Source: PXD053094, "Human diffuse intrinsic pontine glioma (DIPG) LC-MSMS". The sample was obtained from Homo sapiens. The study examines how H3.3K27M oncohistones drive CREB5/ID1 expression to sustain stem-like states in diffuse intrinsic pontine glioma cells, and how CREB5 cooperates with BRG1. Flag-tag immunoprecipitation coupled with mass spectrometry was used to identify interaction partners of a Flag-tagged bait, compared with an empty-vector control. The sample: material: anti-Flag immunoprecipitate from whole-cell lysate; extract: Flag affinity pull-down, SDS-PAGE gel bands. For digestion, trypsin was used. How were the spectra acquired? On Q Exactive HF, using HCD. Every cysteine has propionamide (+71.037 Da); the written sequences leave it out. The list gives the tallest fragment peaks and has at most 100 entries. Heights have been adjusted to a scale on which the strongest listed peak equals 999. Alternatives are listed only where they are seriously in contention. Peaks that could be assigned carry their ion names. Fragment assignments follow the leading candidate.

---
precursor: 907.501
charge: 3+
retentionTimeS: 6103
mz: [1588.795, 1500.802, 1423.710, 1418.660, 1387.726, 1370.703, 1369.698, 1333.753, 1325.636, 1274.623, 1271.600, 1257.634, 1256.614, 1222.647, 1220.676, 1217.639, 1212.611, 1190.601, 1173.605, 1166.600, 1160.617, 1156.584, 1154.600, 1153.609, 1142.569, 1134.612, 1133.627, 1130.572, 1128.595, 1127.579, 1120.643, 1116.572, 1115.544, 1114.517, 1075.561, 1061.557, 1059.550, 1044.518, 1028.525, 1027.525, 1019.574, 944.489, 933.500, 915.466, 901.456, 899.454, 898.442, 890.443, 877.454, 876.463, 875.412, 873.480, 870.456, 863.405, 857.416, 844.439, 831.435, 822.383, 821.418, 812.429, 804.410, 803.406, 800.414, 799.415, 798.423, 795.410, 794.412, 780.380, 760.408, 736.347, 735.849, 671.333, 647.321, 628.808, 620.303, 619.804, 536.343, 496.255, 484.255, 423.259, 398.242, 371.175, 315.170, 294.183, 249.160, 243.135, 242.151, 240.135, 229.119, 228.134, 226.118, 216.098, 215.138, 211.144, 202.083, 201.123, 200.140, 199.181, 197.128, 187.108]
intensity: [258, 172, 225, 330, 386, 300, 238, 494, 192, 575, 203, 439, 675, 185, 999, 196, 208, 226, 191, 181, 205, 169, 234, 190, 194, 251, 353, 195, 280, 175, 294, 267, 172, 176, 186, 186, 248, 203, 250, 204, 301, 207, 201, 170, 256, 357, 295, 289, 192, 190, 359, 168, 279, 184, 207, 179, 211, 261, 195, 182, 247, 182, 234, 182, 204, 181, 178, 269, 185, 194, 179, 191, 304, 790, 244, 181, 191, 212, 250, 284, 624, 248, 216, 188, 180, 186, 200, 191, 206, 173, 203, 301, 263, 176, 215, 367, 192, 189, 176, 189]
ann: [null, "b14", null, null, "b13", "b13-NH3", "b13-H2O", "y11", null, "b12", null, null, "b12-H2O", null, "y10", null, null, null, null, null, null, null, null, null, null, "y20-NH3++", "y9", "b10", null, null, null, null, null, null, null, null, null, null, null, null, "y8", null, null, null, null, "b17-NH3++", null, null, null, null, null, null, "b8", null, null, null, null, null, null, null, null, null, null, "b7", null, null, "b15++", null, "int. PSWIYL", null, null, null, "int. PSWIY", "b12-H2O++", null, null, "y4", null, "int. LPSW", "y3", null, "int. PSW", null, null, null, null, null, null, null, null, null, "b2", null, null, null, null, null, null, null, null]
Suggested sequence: TNGYLIHALM(ox)GSIISNLPSWIYLK
Posterior probability: 0.90
Mods: oxidation on M10
Formula: C127H198N30O34S
Theoretical neutral mass: 2719.4407 Da
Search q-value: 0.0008
Observed mass: 2719.481 Da
Stretches of unproven order: T1-N2, G3-H7, L9-M10, G11-S12, L17-W20, Y22-K24